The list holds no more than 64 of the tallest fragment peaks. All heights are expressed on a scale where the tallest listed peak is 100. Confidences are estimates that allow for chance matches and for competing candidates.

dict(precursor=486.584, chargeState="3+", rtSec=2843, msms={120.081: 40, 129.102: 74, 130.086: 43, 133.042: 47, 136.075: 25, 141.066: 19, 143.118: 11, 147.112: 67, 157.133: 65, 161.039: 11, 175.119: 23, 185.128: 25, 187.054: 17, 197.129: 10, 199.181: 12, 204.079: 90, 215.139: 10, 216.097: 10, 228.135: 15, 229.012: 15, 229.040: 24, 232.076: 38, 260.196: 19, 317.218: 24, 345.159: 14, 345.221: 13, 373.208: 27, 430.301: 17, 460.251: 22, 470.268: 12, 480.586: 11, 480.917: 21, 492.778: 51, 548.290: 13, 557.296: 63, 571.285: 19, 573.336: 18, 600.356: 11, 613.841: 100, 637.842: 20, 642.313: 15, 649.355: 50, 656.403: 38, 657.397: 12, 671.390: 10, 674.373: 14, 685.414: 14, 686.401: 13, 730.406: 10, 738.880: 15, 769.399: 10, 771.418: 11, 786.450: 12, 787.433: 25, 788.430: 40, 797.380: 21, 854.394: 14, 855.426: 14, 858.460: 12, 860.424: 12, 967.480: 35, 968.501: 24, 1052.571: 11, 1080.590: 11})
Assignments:
- 613.841: y11++
- 204.079: a2
- 129.102: y1-H2O
- 147.112: y1
- 157.133: internal AL-CO
- 557.296: y10++
- 492.778: y9++
- 649.355: y12++
- 133.042: a1
- 130.086: y1-NH3
- 656.403: y6
- 232.076: b2
- 185.128: internal AL
- 317.218: y3
- 480.917: precursor-NH3+++
- 260.196: y2
- 430.301: y4
- 345.159: b3
- 548.290: y10-H2O++
- 771.418: y7
- 480.586: precursor-H2O+++
Peptide matches: {"C[+57.0215]ALEGRDPELGLK": "99%"}
Mods: carbamidomethylation on C1
Calculated monoisotopic mass: 1456.7344 Da
Cleavages seen: 10 of 12
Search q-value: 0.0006
Observed mass: 1456.730 Da
Peptide ends: one end was not made by the enzyme

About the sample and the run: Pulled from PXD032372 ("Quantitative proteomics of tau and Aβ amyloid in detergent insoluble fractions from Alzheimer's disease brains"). The analysed material came from Homo sapiens. The sample: material: frontal cortex; clinical group: Alzheimer's disease. Enzyme: trypsin. Note that the data were acquired on Orbitrap Eclipse with HCD fragmentation.